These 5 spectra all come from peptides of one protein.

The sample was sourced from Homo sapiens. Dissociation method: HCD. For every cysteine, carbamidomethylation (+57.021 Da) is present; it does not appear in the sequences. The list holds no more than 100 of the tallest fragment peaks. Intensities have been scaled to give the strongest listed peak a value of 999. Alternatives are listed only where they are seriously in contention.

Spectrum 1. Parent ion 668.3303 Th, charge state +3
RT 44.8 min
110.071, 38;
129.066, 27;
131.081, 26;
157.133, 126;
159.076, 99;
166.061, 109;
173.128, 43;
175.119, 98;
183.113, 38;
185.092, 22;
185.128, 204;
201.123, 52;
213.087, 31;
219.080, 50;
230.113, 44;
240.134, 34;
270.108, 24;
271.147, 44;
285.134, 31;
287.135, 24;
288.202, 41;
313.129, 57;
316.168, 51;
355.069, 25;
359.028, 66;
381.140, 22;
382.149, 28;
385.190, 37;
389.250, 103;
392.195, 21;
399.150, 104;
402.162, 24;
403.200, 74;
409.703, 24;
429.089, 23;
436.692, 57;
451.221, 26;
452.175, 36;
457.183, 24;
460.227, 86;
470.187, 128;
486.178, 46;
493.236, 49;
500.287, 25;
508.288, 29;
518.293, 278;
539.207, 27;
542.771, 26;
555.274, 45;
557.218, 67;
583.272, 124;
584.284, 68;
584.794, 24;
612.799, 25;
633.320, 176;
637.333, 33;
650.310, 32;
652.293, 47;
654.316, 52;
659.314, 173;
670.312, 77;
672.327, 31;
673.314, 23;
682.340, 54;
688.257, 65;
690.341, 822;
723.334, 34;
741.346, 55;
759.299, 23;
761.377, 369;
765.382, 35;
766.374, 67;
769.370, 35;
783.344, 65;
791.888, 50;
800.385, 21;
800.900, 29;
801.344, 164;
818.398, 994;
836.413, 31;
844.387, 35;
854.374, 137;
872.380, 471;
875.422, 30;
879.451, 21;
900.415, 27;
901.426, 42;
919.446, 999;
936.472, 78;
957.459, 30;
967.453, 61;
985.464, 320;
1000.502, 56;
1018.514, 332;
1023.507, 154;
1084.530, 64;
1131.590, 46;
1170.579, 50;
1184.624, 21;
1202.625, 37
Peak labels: [(175.12, "y1 +R"), (288.20, "y2 +L"), (389.25, "y3 +T"), (518.29, "y4 +E"), (633.32, "y5 +D"), (690.34, "y6 +G"), (761.38, "y7 +A"), (818.40, "y8 +G"), (409.70, "y8^2+"), (919.45, "y9 +T"), (460.23, "y9^2+"), (1018.51, "y10 +V"), (1131.59, "y11 +I"), (1202.63, "y12 +A"), (800.90, "y16^2+"), (185.13, "b2 +LA"), (316.17, "b3 +M"), (403.20, "b4 +S"), (801.34, "b8"), (872.38, "b9 +A"), (985.46, "b10 +I"), (1084.53, "b11 +V"), (672.33, "y6-18"), (673.31, "y6-17"), (800.39, "y8-18"), (451.22, "y9-18^2+"), (1000.50, "y10-18"), (1184.62, "y12-18"), (791.89, "y16-18^2+"), (385.19, "b4-18"), (854.37, "b9-18"), (967.45, "b10-18"), (157.13, "a2"), (844.39, "a9"), (129.07, "int GA"), (131.08, "int TG-28"), (159.08, "int TG"), (173.13, "int VT-28"), (183.11, "int VT-18"), (185.09, "int SP"), (201.12, "int VT"), (213.09, "int PD"), (219.08, "int MS"), (230.11, "int TGA"), (270.11, "int PDG"), (287.14, "int TGAG"), (399.15, "int PDGE"), (470.19, "int PDGEA"), (583.27, "int PDGEAI")]
Sequence: LAMSPDGEAIVTGAGDETLR, 0.99

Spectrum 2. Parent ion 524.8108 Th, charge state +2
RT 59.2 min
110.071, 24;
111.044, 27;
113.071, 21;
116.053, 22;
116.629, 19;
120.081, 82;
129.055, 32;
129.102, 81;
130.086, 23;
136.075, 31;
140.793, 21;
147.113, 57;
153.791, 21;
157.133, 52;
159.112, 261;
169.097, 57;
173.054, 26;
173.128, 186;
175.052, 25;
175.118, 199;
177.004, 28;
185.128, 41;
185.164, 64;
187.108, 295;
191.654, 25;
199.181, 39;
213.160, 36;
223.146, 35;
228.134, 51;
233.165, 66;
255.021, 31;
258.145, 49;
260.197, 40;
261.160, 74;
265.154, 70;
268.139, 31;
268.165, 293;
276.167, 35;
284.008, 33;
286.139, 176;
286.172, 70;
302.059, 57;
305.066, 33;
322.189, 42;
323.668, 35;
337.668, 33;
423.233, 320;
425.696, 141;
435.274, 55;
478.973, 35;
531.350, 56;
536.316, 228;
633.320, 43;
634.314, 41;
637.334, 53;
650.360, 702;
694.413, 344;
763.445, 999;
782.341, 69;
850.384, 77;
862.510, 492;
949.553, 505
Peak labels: [(175.12, "y1 +R"), (276.17, "y2 +T"), (423.23, "y3 +F"), (536.32, "y4 +L"), (650.36, "y5 +N"), (763.45, "y6 +L"), (862.51, "y7 +V"), (949.55, "y8 +S"), (187.11, "b2 +VS"), (286.17, "b3 +V"), (169.10, "b2-18"), (268.17, "b3-18"), (159.11, "a2"), (185.16, "int VL-28"), (213.16, "int VL"), (228.13, "int LN"), (233.17, "int LF-28"), (261.16, "int LF"), (120.08, "imm. F")]
Sequence: VSVLNLFTR, 0.99

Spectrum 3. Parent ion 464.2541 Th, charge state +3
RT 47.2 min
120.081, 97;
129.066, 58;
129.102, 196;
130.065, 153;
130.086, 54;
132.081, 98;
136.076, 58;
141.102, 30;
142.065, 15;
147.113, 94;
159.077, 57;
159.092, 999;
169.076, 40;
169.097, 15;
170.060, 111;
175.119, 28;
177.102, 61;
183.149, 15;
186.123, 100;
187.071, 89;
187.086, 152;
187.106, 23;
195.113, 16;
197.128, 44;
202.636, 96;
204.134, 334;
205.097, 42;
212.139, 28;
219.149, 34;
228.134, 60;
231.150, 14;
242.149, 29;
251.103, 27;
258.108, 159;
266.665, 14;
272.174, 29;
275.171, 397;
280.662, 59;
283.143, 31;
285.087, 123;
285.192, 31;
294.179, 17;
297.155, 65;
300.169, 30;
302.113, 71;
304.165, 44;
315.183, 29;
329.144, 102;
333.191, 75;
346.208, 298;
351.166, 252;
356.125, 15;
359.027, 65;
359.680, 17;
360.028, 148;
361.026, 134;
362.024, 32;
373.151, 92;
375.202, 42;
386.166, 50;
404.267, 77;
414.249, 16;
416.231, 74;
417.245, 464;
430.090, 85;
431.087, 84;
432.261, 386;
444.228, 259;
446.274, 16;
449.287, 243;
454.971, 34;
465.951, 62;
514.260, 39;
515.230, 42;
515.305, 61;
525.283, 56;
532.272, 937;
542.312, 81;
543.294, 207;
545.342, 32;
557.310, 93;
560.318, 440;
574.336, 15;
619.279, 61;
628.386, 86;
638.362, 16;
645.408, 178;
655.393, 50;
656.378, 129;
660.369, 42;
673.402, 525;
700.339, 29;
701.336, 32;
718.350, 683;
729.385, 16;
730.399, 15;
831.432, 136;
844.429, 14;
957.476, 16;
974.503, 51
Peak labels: [(147.11, "y1 +K"), (204.13, "y2 +G"), (275.17, "y3 +A"), (346.21, "y4 +A"), (417.25, "y5 +A"), (532.27, "y6 +D"), (718.35, "y7 +W"), (359.68, "y7^2+"), (831.43, "y8 +I"), (186.12, "b2 +KG"), (333.19, "b3 +F"), (432.26, "b4 +V"), (560.32, "b5 +Q"), (280.66, "b5^2+"), (673.40, "b6 +I"), (974.50, "b8 +WD"), (129.10, "y1-18"), (130.09, "y1-17"), (187.11, "y2-17"), (514.26, "y6-18"), (700.34, "y7-18"), (351.17, "y7-17^2+"), (169.10, "b2-17"), (315.18, "b3-18"), (414.25, "b4-18"), (542.31, "b5-18"), (543.29, "b5-17"), (655.39, "b6-18"), (656.38, "b6-17"), (957.48, "b8-17"), (404.27, "a4"), (645.41, "a6"), (129.07, "int AG"), (159.08, "int DA-28"), (177.10, "int GF-28"), (187.07, "int DA"), (205.10, "int GF"), (228.13, "int VQ"), (242.15, "int QI"), (258.11, "int DAA"), (272.17, "int IW-28"), (300.17, "int IW"), (302.11, "int WD"), (304.17, "int GFV"), (329.14, "int DAAA"), (373.15, "int WDA"), (375.20, "int FVQ"), (120.08, "imm. F"), (159.09, "imm. W")]
Sequence: KGFVQIWDAAAGK, 0.99

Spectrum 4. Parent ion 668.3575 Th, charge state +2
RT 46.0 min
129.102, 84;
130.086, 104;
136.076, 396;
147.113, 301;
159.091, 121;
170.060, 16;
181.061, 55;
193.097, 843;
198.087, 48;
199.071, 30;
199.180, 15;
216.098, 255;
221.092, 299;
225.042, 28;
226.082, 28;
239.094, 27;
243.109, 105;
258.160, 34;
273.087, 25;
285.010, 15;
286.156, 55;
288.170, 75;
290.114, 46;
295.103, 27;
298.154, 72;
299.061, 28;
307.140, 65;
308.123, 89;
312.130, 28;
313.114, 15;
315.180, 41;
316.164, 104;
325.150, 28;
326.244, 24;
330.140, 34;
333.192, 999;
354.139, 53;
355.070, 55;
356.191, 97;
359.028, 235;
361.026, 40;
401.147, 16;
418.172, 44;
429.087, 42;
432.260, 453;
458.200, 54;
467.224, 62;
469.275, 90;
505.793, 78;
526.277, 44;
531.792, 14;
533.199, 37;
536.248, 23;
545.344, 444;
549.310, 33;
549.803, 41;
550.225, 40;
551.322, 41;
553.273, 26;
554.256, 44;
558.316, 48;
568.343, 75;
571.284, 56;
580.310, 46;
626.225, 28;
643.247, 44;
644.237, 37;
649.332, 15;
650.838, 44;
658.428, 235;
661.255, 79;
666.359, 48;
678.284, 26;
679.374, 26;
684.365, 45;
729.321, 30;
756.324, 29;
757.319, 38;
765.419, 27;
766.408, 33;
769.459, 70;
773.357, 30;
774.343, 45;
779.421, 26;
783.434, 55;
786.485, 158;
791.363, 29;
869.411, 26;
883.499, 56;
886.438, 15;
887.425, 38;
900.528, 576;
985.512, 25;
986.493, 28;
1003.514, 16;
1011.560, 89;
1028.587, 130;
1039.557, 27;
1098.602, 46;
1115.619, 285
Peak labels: [(147.11, "y1 +K"), (333.19, "y2 +W"), (432.26, "y3 +V"), (545.34, "y4 +L"), (658.43, "y5 +I"), (786.49, "y6 +Q"), (900.53, "y7 +N"), (1028.59, "y8 +Q"), (1115.62, "y9 +S"), (558.32, "y9^2+"), (221.09, "b2 +GY"), (308.12, "b3 +S"), (550.23, "b5 +QN"), (678.28, "b6 +Q"), (791.36, "b7 +I"), (1003.51, "b9 +LV"), (129.10, "y1-18"), (130.09, "y1-17"), (315.18, "y2-18"), (316.16, "y2-17"), (769.46, "y6-17"), (883.50, "y7-17"), (1011.56, "y8-17"), (1098.60, "y9-17"), (549.31, "y9-18^2+"), (549.80, "y9-17^2+"), (290.11, "b3-18"), (418.17, "b4-18"), (533.20, "b5-17"), (661.26, "b6-17"), (773.36, "b7-18"), (774.34, "b7-17"), (886.44, "b8-18"), (887.43, "b8-17"), (985.51, "b9-18"), (986.49, "b9-17"), (193.10, "a2"), (198.09, "int SQ-18"), (216.10, "int SQ"), (243.11, "int QN"), (258.16, "int VW-28"), (286.16, "int VW"), (312.13, "int SQN-18"), (326.24, "int ILV"), (330.14, "int SQN"), (356.19, "int NQI"), (458.20, "int SQNQ"), (469.28, "int NQIL"), (136.08, "imm. Y"), (159.09, "imm. W")]
Sequence: GYSQNQILVWK, 0.99

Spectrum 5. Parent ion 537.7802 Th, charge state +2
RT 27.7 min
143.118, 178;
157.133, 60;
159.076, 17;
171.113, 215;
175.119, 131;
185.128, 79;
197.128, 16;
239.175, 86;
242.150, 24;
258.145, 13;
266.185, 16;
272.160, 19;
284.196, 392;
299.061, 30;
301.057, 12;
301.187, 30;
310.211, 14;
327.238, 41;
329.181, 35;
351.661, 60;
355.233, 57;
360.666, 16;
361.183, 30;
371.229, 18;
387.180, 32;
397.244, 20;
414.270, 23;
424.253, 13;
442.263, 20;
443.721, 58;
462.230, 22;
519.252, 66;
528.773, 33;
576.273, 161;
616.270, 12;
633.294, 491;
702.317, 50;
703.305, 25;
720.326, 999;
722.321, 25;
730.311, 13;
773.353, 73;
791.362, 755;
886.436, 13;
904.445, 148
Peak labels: [(175.12, "y1 +R"), (361.18, "y3 +AD"), (462.23, "y4 +T"), (519.25, "y5 +G"), (576.27, "y6 +G"), (633.29, "y7 +G"), (720.33, "y8 +S"), (360.67, "y8^2+"), (791.36, "y9 +A"), (904.45, "y10 +L"), (171.11, "b2 +GL"), (284.20, "b3 +L"), (355.23, "b4 +A"), (442.26, "b5 +S"), (616.27, "y7-17"), (702.32, "y8-18"), (703.31, "y8-17"), (351.66, "y8-18^2+"), (773.35, "y9-18"), (387.18, "y9-18^2+"), (886.44, "y10-18"), (443.72, "y10-18^2+"), (266.19, "b3-18"), (424.25, "b5-18"), (143.12, "a2"), (327.24, "a4"), (414.27, "a5"), (528.77, "precursor-18^2+"), (157.13, "int LA-28"), (159.08, "int AS"), (185.13, "int LA"), (272.16, "int LAS"), (329.18, "int LASG")]
Sequence: GLLASGGGTADR, 0.99

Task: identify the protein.
Fizzy-related protein homolog (FZR1, Q9UM11).

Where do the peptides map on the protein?
KGFVQIWDAAAGK (250-262), GLLASGGGTADR (369-380), GYSQNQILVWK (419-429), LAMSPDGEAIVTGAGDETLR (449-468), VSVLNLFTR (486-494).

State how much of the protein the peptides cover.
13% (65 of 496 residues).